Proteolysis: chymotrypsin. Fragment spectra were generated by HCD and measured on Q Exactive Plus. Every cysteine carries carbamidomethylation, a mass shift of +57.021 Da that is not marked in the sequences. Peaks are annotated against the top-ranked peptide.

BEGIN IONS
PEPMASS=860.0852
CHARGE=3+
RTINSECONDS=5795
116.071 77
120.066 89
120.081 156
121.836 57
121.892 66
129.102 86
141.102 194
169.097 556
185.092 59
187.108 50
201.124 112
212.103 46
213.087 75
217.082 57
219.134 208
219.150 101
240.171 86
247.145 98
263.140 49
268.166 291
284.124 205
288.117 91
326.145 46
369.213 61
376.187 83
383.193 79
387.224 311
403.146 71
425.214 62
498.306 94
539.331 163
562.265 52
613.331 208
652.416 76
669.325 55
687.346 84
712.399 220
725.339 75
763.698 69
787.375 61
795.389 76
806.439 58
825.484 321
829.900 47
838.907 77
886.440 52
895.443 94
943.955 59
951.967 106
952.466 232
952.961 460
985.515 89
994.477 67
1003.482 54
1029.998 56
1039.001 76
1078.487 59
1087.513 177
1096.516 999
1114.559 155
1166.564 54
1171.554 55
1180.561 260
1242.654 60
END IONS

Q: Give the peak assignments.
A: y1 +T at 120.066, y2 +V at 219.134, y4 +PA at 387.224, b4 at 498.306, b5 +D at 613.331, b6 +V at 712.399, b7 +I at 825.484, b8 +C at 985.515, b9 +E at 1114.559, b10 +K at 1242.654, b11++ +M at 687.346, b13++ +SE at 795.389, b14++ +S at 838.907, b15++ +L at 895.443, b16++ +D at 952.961, b17++ +T at 1003.482, b18++ +A at 1039.001, b19++ +D at 1096.516, b21++ +PA at 1180.561, y2-H2O at 201.124, y4-H2O at 369.213, b14-H2O++ at 829.900, b15-H2O++ at 886.440, b16-H2O++ at 943.955, b17-H2O++ at 994.477, b18-H2O++ at 1029.998, b19-H2O++ at 1087.513, b21-H2O++ at 1171.554, int(PA-CO) at 141.102, int(PA) at 169.097, int(DP-CO) at 185.092, int(DP) at 213.087, int(SE) at 217.082, int(PAV) at 268.166, int(ADP) at 284.124, int(DTA) at 288.117, int(DPAV) at 383.193, int(DTAD) at 403.146

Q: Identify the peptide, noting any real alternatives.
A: ERLVDVICEKMSESLDTADPAVT
Probability correct: 99%